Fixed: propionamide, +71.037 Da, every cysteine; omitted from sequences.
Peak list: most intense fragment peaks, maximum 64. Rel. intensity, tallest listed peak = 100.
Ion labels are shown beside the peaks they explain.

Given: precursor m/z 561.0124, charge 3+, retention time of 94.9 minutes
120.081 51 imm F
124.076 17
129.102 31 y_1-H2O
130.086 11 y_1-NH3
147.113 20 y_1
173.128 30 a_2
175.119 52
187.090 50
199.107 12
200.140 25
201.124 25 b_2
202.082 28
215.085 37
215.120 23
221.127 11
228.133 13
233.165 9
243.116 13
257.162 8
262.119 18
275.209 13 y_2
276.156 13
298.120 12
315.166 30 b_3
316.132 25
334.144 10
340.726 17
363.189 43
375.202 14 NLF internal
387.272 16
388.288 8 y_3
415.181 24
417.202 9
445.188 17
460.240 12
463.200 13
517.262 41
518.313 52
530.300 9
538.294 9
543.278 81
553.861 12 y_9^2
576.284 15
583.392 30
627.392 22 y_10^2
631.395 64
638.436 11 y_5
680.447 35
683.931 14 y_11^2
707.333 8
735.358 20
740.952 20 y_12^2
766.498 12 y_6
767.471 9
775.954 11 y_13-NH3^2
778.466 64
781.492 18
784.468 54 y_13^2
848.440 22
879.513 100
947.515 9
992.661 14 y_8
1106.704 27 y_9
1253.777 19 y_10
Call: ISNLFNILQHILKK
Match confidence: secure, 99%
Error: +4.0 ppm
Backbone bonds with an ion: 11 of 13
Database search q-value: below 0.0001
Protein: Little elongation complex subunit 2 (ICE2, Q659A1)
Location: 838-851
Order not shown by the fragments: H10-I11

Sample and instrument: The material is from Homo sapiens. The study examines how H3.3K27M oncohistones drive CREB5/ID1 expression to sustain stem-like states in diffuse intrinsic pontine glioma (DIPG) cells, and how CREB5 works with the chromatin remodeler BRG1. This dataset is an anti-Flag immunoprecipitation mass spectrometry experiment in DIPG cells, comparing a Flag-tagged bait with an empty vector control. Enzyme: trypsin. Precursors were fragmented using HCD; instrument: Q Exactive HF.